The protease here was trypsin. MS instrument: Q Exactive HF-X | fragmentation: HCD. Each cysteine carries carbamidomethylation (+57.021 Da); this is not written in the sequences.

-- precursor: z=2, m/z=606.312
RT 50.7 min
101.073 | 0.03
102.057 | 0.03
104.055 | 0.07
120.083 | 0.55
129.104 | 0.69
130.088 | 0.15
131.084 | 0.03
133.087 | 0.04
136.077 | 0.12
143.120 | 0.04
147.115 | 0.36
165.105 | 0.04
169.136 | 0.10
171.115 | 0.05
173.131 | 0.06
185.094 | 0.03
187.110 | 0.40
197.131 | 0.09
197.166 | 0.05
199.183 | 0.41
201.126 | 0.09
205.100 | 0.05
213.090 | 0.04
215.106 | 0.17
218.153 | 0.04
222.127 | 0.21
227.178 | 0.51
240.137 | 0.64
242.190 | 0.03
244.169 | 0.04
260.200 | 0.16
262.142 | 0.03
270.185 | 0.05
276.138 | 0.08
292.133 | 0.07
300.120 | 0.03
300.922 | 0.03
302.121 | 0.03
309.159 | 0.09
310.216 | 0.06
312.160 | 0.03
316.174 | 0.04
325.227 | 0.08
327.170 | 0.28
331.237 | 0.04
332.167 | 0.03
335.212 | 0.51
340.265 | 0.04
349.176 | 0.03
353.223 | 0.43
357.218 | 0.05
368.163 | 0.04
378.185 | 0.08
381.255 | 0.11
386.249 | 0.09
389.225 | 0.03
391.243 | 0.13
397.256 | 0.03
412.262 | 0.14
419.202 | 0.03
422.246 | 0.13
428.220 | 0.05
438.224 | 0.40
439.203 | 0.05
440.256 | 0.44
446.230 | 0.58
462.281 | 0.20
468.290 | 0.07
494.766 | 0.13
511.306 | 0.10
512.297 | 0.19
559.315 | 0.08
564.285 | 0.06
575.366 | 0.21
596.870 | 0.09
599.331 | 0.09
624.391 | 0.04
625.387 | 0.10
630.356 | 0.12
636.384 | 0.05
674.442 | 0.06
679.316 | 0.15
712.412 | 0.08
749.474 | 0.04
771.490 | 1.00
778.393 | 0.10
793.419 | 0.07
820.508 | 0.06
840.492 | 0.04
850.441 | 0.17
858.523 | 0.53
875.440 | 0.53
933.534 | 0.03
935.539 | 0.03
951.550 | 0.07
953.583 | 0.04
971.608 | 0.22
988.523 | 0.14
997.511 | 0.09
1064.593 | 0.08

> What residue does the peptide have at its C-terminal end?
That is lysine (K).

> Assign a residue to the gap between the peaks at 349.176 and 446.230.
Subtraction gives 97.054, which matches the residue mass of proline (P) (97.053).

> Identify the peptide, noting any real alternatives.
DVFGYAIPSDK
How sure: 0.99

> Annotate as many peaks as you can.
120.083	imm(F)
129.104	y1-H2O
130.088	y1-NH3
136.077	imm(Y)
147.115	y1
187.110	a2
215.106	b2
262.142	y2
292.133	internal-GYA
300.120	internal-PSD
349.176	y3
368.163	internal-FGY
419.202	b4
428.220	y4-H2O
439.203	internal-FGYA
446.230	y4
559.315	y5
630.356	y6
793.419	y7
850.441	y8
997.511	y9

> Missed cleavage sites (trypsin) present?
Missed cleavages: none.

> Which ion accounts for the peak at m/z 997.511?
m/z 997.511, ion y9, the last 9 residues (FGYAIPSDK), charge 1+.

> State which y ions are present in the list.
y1, y2, y3, y4, y5, y6, y7, y8 and y9.